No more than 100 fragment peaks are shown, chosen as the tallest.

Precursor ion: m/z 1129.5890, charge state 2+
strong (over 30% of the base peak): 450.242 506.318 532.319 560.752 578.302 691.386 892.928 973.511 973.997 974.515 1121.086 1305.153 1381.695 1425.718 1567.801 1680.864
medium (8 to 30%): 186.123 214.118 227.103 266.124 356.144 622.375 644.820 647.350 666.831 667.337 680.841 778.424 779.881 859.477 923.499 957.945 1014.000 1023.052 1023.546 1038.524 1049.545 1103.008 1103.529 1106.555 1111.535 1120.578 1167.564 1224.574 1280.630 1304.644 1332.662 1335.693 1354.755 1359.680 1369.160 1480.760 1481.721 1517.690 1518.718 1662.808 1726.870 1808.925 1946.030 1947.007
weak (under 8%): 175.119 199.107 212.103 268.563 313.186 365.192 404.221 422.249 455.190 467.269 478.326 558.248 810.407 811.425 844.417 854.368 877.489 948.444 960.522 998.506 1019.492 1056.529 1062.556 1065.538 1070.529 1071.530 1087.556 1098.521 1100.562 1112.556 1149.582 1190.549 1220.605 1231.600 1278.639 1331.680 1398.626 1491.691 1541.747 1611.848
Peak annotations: {"y5+": 532.319, "y6+ +N[Deamidated]": 647.350, "y7+ +Y": 810.407, "y8+ +L": 923.499, "y9+ +D": 1038.524, "y10+ +E": 1167.564, "y11+ +L": 1280.630, "y12+ +T": 1381.695, "y13+ +V": 1480.760, "y14+ +S": 1567.801, "y15+ +L": 1680.864, "y16+ +Q": 1808.925, "y17+ +H": 1946.030, "y17++": 973.511, "y18++ +V": 1023.052, "b2+ +NV": 214.118, "b3+ +V": 313.186, "b4+ +H": 450.242, "b5+ +Q": 578.302, "b6+ +L": 691.386, "b7+ +S": 778.424, "b8+ +V": 877.489, "b12+": 1335.693, "b14+ +LY": 1611.848, "b15+ +N[Deamidated]": 1726.870, "b19++": 1056.529, "b8-H2O+": 859.477, "b9-H2O+": 960.522, "a2+": 186.123, "a4+": 422.249, "parent-H2O++": 1120.578, "parent-NH3++": 1121.086, "HQ internal": 266.124, "VHQ internal": 365.192, "y18++ 13C": 1023.546}
Sequence: NVVHQLSVTLEDLYN[Deamidated]GATRK, 0.99
PTMs: deamidation on N15 | Elemental formula: C98H160N28O33 | Error: -3.0 ppm | Intensity explained: 47% | Backbone bonds with an ion: 15 of 19 | Source protein: DnaJ homolog subfamily A member 1 (DNAJA1, P31689) | Position in protein: 106-125 | Organism: Homo sapiens | Measured neutral mass: 2257.163 Da

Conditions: Sampled organism(s): Homo sapiens. Experimental condition: strain: NB4; material: cells; medium: RPMI-1640; method: label-free nanoLC-MS/MS, Q Exactive, Top10 HCD. Digestion enzyme: trypsin. Fragmentation by HCD.